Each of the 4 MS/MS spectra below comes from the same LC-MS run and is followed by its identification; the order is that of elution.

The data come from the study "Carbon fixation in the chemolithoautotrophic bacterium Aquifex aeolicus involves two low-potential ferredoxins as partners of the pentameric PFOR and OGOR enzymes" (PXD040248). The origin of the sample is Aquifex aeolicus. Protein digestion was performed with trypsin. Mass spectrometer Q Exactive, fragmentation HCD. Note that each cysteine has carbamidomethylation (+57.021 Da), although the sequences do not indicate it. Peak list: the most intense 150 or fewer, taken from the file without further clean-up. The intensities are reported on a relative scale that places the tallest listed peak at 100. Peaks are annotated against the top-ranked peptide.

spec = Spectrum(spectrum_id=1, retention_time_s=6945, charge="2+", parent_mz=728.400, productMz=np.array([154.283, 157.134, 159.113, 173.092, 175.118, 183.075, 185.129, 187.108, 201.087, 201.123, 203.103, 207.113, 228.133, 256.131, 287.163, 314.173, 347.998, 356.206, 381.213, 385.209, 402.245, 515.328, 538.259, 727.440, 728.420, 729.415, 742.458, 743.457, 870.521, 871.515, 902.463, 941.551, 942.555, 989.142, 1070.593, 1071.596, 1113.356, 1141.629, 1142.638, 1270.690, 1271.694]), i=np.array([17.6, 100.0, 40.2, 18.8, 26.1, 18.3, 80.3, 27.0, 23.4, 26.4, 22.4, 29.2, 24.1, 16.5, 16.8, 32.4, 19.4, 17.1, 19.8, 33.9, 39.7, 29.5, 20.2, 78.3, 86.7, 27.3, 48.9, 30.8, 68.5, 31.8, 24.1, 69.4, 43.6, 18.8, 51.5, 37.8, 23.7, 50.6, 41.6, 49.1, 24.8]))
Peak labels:
175.118: y1
402.245: y3
515.328: y4
742.458: y6
870.521: y7
941.551: y8
1070.593: y9
1141.629: y10
1270.690: y11
185.129: b2
314.173: b3
385.209: b4
157.134: a2
173.092: int(EA-CO)
183.075: int(EA-H2O)
201.087: int(EA)
228.133: int(NL)
743.457: y6 13C
942.555: y8 13C
1071.596: y9 13C
1142.638: y10 13C
1271.694: y11 13C
Candidate: AIEAEAQNLINLR via the M+1 peak
Posterior probability: 0.99

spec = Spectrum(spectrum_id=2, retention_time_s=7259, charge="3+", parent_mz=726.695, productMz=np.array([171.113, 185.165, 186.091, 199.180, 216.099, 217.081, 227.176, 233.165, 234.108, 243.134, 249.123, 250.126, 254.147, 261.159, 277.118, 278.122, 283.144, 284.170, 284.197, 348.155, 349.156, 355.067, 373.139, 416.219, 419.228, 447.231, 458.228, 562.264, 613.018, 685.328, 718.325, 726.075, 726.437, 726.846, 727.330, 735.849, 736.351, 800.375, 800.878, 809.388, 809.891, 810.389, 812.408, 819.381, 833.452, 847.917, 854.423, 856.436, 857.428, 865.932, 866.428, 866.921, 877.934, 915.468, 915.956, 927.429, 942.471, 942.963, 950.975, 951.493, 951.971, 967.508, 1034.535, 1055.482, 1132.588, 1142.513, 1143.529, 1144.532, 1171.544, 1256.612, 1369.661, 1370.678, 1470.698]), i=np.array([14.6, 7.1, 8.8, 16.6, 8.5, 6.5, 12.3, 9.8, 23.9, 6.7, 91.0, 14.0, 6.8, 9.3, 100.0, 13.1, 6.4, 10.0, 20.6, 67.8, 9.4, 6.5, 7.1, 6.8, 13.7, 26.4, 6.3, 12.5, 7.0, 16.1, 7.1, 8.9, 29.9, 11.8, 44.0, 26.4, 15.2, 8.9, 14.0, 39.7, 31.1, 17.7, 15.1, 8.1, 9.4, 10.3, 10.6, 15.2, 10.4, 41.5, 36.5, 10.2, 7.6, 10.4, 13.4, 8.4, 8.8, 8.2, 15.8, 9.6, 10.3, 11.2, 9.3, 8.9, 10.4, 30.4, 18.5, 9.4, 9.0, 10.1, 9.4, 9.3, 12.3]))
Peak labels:
284.170: y2
562.264: y4
812.408: y6
927.429: y7
1055.482: y8
1142.513: y9
1369.661: y11
685.328: y11++
1470.698: y12
735.849: y12++
809.388: y13++
915.468: y15++
950.975: y16++
277.118: b2
348.155: b3
447.231: b4
865.932: b15++
800.375: y13-H2O++
800.878: y13-NH3++
857.428: y14-NH3++
942.471: y16-NH3++
249.123: a2
419.228: a4
171.113: int(AV)
216.099: int(TN)
233.165: int(LF-CO)
261.159: int(LF)
284.197: int(AVL)
250.126: a2 13C
278.122: b2 13C
349.156: b3 13C
736.351: y12++ 13C
809.891: y13++ 13C
810.389: y13++ 13C2
866.428: b15++ 13C
Candidate: FEAVLFTNLSQDHLDYHK via the M+1 peak
Posterior probability: 0.99

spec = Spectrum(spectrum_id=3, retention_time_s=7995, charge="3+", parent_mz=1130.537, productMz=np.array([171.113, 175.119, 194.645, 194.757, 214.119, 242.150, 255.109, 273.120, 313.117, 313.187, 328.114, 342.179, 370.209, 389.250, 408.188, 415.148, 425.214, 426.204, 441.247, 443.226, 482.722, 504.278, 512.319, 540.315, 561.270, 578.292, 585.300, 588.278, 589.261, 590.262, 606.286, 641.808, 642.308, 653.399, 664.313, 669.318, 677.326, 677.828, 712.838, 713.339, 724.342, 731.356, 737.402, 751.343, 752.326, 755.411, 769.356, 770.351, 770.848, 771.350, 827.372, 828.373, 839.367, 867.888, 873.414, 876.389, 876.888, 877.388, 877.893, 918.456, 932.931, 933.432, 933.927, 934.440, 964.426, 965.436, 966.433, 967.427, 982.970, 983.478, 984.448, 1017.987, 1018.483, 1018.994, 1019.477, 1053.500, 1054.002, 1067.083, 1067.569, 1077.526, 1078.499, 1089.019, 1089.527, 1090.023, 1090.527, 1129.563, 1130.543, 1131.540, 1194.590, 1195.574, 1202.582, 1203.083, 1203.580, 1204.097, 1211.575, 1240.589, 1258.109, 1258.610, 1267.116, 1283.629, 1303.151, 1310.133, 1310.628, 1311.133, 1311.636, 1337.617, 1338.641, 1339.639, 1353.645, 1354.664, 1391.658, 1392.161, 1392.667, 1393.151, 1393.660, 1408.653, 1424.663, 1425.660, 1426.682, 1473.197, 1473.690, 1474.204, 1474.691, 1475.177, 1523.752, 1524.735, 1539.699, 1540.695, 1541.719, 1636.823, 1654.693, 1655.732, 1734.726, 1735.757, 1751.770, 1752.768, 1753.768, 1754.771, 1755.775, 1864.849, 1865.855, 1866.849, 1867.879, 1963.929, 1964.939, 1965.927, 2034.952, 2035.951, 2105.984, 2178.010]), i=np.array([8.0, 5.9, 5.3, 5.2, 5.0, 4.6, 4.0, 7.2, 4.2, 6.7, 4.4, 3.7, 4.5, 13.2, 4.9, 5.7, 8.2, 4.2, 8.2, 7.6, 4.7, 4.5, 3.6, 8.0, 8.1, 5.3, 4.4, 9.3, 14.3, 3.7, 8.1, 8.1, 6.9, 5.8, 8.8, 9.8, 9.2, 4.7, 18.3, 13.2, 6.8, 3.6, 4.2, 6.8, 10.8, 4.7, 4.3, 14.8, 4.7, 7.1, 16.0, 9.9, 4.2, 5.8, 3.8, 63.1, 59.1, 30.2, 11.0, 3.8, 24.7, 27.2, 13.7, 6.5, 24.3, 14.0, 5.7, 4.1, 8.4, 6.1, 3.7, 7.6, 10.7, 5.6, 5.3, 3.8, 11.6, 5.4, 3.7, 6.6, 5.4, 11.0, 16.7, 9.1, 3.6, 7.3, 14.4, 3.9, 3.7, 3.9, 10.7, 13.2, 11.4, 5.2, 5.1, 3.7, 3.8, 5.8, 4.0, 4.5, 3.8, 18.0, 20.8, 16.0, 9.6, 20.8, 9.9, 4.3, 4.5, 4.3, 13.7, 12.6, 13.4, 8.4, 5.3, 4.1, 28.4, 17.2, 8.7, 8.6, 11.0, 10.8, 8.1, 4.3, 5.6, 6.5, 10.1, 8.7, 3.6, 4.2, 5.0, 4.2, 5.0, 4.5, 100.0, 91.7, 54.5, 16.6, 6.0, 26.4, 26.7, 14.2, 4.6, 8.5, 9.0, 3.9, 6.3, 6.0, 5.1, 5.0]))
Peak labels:
175.119: y1
389.250: y3
504.278: y4
664.313: y5
827.372: y6
964.426: y7
482.722: y7++
1077.526: y8
1240.589: y9
1337.617: y10
669.318: y10++
712.838: y11++
1539.699: y12
770.351: y12++
1654.693: y13
1751.770: y14
876.389: y14++
1864.849: y15
932.931: y15++
2034.952: y17
1017.987: y17++
2105.984: y18
1053.500: y18++
1089.019: y19++
1202.582: y22++
1310.133: y24++
1391.658: y25++
1473.197: y26++
171.113: b2
342.179: b4
443.226: b5
606.286: b6
769.356: b7
984.448: b9
1211.575: b12
1353.645: b14
1424.663: b15
1523.752: b16
1636.823: b17
1963.929: b20
1734.726: y14-NH3
867.888: y14-NH3++
1258.109: y23-NH3++
425.214: b5-H2O
426.204: b5-NH3
588.278: b6-H2O
589.261: b6-NH3
751.343: b7-H2O
752.326: b7-NH3
839.367: b8-NH3
1541.719: b29-H2O++
578.292: a6
214.119: int(AAA)
242.150: int(GIA)
255.109: int(GNT-H2O)
273.120: int(GNT)
313.187: int(GIAA)
328.114: int(PDD)
415.148: int(PDDS)
590.262: b6-NH3 13C
713.339: y11++ 13C
770.848: y12++ 13C
771.350: y12++ 13C2
828.373: y6 13C
876.888: y14++ 13C
877.388: y14++ 13C2
877.893: y14++ 13C3
933.432: y15++ 13C
933.927: y15++ 13C2
965.436: y7 13C
966.433: y7 13C2
1018.483: y17++ 13C
1054.002: y18++ 13C
1089.527: y19++ 13C
1090.023: y19++ 13C2
1090.527: y19++ 13C3
1203.083: y22++ 13C
1203.580: y22++ 13C2
1258.610: y23-NH3++ 13C
1310.628: y24++ 13C
1311.133: y24++ 13C2
1311.636: y24++ 13C3
1392.161: y25++ 13C
1392.667: y25++ 13C2
1425.660: b15 13C
1473.690: y26++ 13C
1540.695: y12 13C
1752.768: y14 13C
1753.768: y14 13C2
1754.771: y14 13C3
1865.855: y15 13C
1866.849: y15 13C2
1964.939: b20 13C
1965.927: b20 13C2
2035.951: y17 13C
Candidate: GIGNTYYSQGGIAAAVLPDDSPYLHYCDTLR via the M+2 peak
Posterior probability: 0.99

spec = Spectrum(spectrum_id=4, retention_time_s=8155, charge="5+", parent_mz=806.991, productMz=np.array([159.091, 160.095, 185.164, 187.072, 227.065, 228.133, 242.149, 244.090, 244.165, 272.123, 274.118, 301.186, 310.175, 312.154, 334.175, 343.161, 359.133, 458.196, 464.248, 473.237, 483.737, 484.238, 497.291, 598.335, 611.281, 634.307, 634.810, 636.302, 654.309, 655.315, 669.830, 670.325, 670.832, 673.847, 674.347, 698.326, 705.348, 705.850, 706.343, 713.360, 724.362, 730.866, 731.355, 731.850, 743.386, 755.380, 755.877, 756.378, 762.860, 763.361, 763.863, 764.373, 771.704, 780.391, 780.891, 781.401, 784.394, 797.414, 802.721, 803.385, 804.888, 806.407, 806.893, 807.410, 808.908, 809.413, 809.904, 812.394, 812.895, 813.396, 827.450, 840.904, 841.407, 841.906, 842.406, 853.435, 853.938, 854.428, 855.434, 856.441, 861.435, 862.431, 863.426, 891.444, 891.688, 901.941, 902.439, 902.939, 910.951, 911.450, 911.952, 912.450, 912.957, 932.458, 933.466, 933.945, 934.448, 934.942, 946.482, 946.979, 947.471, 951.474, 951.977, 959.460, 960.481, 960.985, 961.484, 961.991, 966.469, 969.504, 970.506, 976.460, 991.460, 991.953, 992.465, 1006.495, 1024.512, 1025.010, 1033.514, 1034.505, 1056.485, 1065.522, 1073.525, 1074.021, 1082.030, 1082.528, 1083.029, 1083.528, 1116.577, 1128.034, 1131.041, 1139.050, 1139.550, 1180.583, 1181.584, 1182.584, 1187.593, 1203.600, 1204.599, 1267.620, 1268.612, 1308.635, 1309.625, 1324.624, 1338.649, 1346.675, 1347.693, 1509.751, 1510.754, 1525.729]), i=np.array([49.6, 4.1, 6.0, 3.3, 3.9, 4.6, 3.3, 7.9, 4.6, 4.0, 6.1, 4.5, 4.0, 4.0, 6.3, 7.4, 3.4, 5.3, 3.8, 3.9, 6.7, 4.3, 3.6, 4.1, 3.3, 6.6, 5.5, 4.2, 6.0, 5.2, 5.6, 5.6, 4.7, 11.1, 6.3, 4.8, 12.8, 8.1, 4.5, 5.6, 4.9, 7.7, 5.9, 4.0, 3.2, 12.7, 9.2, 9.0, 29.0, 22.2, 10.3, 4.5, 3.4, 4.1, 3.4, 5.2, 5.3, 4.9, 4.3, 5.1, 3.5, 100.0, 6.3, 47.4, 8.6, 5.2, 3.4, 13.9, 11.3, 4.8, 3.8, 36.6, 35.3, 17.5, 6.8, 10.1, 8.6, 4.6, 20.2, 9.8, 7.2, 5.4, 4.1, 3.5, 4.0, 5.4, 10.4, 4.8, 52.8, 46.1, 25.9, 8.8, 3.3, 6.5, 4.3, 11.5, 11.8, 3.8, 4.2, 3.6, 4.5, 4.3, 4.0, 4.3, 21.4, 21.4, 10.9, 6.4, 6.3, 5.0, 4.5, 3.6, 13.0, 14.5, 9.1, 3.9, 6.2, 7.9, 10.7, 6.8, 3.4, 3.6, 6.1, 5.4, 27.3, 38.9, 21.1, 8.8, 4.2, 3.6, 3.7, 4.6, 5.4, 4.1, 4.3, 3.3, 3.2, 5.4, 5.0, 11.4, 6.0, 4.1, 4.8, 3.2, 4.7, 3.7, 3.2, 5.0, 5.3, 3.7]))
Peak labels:
244.165: y2
301.186: y3
464.248: y4
611.281: y5
724.362: y6
861.435: y7
932.458: y8
1033.514: y9
1180.583: y10
1267.620: y11
634.307: y11++
1338.649: y12
669.830: y12++
705.348: y13++
762.860: y14++
812.394: y15++
840.904: y16++
933.945: y17++
991.460: y18++
497.291: b4
598.335: b5
713.360: b6
784.394: b7
855.434: b8
1346.675: b13
673.847: b13++
1509.751: b14
755.380: b14++
853.435: b16++
910.951: b17++
960.481: b18++
1024.512: b19++
1082.030: b20++
802.721: b22+++
1116.577: y10-CH4SO
730.866: y14-CH4SO++
780.391: y15-CH4SO++
803.385: y15-H2O++
808.908: y16-CH4SO++
959.460: y18-CH4SO++
901.941: b17-H2O++
951.474: b18-H2O++
1073.525: b20-NH3++
185.164: a2
187.072: int(DA)
228.133: int(VQ)
244.090: int(QD)
272.123: int(GVD)
312.154: int(PVD)
343.161: int(DVQ)
359.133: int(DWG)
654.309: int(PVDVQD)
655.315: int(PSLGHY)
159.091: imm W
160.095: imm W 13C
634.810: y11++ 13C
670.325: y12++ 13C
670.832: y12++ 13C2
674.347: b13++ 13C
705.850: y13++ 13C
755.877: b14++ 13C
756.378: b14++ 13C2
763.361: y14++ 13C
763.863: y14++ 13C2
780.891: y15-CH4SO++ 13C
809.413: y16-CH4SO++ 13C
812.895: y15++ 13C
813.396: y15++ 13C2
841.407: y16++ 13C
841.906: y16++ 13C2
842.406: y16++ 13C3
853.938: b16++ 13C
856.441: b8 13C
862.431: y7 13C
902.439: b17-H2O++ 13C
902.939: b17-H2O++ 13C2
911.450: b17++ 13C
911.952: b17++ 13C2
912.450: b17++ 13C3
933.466: y8 13C
934.448: y17++ 13C
934.942: y17++ 13C2
951.977: b18-H2O++ 13C
960.985: b18++ 13C
961.484: b18++ 13C2
961.991: b18++ 13C3
1025.010: b19++ 13C
1074.021: b20-NH3++ 13C
1082.528: b20++ 13C
1083.029: b20++ 13C2
1083.528: b20++ 13C3
1181.584: y10 13C
1182.584: y10 13C2
1268.612: y11 13C
1510.754: b14 13C
Candidate: VIFHTDAAPSLGHYPVDVQDWGVDAASFTAHLM[Oxidation]YGPK via the M+2 peak
Posterior probability: 0.99